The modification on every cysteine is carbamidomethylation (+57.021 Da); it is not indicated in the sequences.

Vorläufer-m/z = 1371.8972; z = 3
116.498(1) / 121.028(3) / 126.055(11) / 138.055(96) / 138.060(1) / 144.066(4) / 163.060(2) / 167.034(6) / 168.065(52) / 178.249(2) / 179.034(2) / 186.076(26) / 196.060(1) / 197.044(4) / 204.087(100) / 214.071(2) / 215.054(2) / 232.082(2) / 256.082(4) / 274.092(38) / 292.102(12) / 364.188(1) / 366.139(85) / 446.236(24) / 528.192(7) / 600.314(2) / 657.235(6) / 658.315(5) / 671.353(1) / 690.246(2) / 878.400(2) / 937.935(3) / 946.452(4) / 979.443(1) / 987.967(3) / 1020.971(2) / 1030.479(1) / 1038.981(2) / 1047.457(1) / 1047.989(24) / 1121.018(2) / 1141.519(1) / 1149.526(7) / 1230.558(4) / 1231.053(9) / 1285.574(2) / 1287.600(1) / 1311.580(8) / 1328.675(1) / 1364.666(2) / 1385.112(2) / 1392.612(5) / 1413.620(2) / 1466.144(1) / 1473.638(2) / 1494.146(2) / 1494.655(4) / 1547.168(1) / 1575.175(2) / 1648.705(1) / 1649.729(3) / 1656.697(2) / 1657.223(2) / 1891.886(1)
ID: TVYVHAN[Glycan:HexNAc4Hex6Fuc1NeuAc1]QTGYPDPSSR (high, 90%)
Precursor mass error: -1.0 ppm | Intensity explained: 86% | Bonds covered: 7 of 16 | From protein: Aggrecan core protein (ACAN, P16112) | Location: 327-343 | Residues whose order the peaks leave open: T1-Y3, V4-H5, N7-Q8, G10-Y11, P12-D13, P14-R17
Assignments: 138.055 = ox HexNAc fragment; 144.066 = ox HexNAc fragment; 168.065 = ox HexNAc-2H2O; 186.076 = ox HexNAc-H2O; 204.087 = ox HexNAc; 274.092 = ox NeuAc-H2O; 292.102 = ox NeuAc; 364.188 = b(3); 366.139 = ox HexHexNAc; 446.236 = y(4); 528.192 = ox Hex2HexNAc; 600.314 = b(5); 657.235 = ox HexHexNAcNeuAc; 658.315 = y(6); 671.353 = b(6); 878.400 = y(8); 946.452 = Y0++; 979.443 = y(9); 1047.989 = Y1++; 1121.018 = Y1+Fuc++; 1149.526 = Y2++; 1230.558 = Y3++; 1231.053 = Y3++ M+1; 1311.580 = Y4++; 1392.612 = Y5++; 1891.886 = Y0

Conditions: Origin (species): Homo sapiens. Peptides were produced with trypsin as the protease. The spectra come from Orbitrap Fusion Lumos, and fragmentation was by HCD.